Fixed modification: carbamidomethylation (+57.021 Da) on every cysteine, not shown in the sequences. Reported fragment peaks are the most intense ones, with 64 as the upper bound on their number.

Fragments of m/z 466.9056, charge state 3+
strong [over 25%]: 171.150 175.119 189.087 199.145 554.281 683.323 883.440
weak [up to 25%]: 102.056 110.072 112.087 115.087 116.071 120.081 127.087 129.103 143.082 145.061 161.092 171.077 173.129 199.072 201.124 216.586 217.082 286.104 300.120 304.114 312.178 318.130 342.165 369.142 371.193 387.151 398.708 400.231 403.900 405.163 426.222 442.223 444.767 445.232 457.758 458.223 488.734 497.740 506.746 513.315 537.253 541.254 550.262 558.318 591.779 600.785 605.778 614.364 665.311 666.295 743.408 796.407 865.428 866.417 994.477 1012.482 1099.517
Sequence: VVTSESIEQNHR - 99%
Mods: none; Molecular formula: C57H95N19O22; Precursor error: +3.6 ppm; Matched intensity: 87%; Backbone bonds with an ion: 10 of 11; From protein: Putative Iron(III) dicitrate transport protein FecA (NITINOP_1884, A0A0S4KUJ1); Position in protein: 95-106; Species: Candidatus Nitrospira; Precursor neutral mass: 1397.695 Da; Stretches of unproven order: none
Ions assigned:
* 171.150 = a2
* 683.323 = y5
* 883.440 = y7
* 175.119 = y1
* 199.145 = b2
* 189.087 = internal TS
* 554.281 = y4
* 161.092 = internal TS-CO
* 796.407 = y6
* 600.785 = y10++
* 171.077 = internal TS-H2O
* 1012.482 = y8
* 442.223 = y7++
* 173.129 = internal VT-CO
* 102.056 = imm(E)
* 550.262 = y9++
* 426.222 = y3
* 497.740 = y8-H2O++
* 217.082 = internal SE
* 300.120 = internal TSE-H2O
* 312.178 = y2
* 1099.517 = y9
* 199.072 = internal SE-H2O
* 506.746 = y8++
* 405.163 = internal TSES
* 110.072 = imm(H)
* 201.124 = internal VT
* 286.104 = internal SES-H2O
* 398.708 = y6++
* 458.223 = internal SIEQ
* 304.114 = internal SES
* 666.295 = y5-NH3
* 665.311 = y5-H2O
* 537.253 = y4-NH3
* 994.477 = y8-H2O
* 541.254 = y9-H2O++
* 318.130 = internal TSE
* 112.087 = imm(R-NH3)
* 591.779 = y10-H2O++
* 342.165 = y5++
* 866.417 = y7-NH3
* 371.193 = internal IEQ
* 865.428 = y7-H2O

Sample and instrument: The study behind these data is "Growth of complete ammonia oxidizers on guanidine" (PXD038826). Species of origin: Candidatus Nitrospira inopinata. Enzyme used for proteolysis: trypsin. Data were collected with HCD fragmentation on Q Exactive HF.